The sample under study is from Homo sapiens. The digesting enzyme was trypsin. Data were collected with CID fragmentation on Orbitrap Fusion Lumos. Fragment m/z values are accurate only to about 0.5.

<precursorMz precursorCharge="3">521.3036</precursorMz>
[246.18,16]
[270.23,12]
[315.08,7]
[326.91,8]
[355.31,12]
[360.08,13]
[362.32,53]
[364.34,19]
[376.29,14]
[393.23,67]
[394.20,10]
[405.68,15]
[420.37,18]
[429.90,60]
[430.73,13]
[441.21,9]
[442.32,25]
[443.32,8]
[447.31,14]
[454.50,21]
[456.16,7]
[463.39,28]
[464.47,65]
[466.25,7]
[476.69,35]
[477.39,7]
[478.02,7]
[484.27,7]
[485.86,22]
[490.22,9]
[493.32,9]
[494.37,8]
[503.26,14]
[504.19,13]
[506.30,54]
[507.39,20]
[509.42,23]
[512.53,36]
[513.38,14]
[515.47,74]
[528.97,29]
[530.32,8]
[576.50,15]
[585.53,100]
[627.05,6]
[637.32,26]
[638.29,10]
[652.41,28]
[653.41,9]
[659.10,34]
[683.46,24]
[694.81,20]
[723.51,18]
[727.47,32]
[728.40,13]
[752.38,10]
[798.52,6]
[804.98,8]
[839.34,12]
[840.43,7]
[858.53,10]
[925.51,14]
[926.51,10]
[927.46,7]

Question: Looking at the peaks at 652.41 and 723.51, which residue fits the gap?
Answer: The match is alanine (A): gap 71.10, residue mass 71.04.

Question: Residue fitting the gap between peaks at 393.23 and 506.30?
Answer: The match is leucine or isoleucine (L/I): gap 113.07, residue mass 113.08.

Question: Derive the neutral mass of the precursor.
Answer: Computed: 1560.889 Da. Method: (m/z − 1.00728) × 3.

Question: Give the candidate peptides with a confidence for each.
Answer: [+229.1629]-LVPLASDMIFAR
Certainty: near certain

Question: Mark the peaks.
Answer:
- b9++, 585.53
- parent-H2O+++, 515.47
- y3+, 393.23
- y4+, 506.30
- b5++, 362.32
- y9++, 512.53
- b10++, 659.10
- b8++, 528.97
- b7++, 463.39
- b4+, 652.41
- y5+, 637.32
- b2+, 442.32
- y4+ isotope, 507.39
- b5+, 723.51
- y7++, 420.37
- y2+, 246.18
- b6++, 405.68
- b9-H2O++, 576.50
- b7+, 925.51
- y7+, 839.34
- y3+ isotope, 394.20
- y5+ isotope, 638.29
- b7+ isotope, 926.51
- y6+, 752.38
- b4+ isotope, 653.41
- b2+ isotope, 443.32
- b4++, 326.91
- y8++, 456.16
- y7+ isotope, 840.43

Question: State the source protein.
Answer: Engulfment and cell motility protein 3 (ELMO3, Q96BJ8), residues 107 to 118.